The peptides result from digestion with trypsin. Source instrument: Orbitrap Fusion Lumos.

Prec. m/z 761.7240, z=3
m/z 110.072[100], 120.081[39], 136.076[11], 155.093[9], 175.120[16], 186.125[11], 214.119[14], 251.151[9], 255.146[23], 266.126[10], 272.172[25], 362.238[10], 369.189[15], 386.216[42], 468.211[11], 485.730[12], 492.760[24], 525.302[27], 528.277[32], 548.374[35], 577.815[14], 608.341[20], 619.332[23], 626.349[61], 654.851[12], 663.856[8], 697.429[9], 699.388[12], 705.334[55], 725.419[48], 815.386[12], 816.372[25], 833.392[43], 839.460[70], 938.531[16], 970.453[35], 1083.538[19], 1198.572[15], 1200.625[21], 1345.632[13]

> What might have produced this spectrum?
(tmtpro)-GYTVNVFDIHQGFDNPR
P(correct): 99%

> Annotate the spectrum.
175.120 → y1
272.172 → y2
386.216 → y3
705.334 → y6
833.392 → y7
970.453 → y8
485.730 → y8++
1083.538 → y9
1198.572 → y10
1345.632 → y11
362.238 → b1
525.302 → b2
626.349 → b3
725.419 → b4
839.460 → b5
938.531 → b6
1200.625 → b8
255.146 → y2-NH3
369.189 → y3-NH3
815.386 → y7-H2O
816.372 → y7-NH3
608.341 → b3-H2O
186.125 → internal-VN-CO
214.119 → internal-VN
251.151 → internal-IH
266.126 → internal-HQ
110.072 → immonium H
120.081 → immonium F
136.076 → immonium Y

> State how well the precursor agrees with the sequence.
The error is +4.2 ppm, given a calculated m/z of 761.7208.

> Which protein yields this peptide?
Sterol-4-alpha-carboxylate 3-dehydrogenase, decarboxylating (Nsdhl, Q9R1J0), residues 50 to 66.

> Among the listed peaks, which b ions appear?
b1, b2, b3, b4, b5, b6 and b8.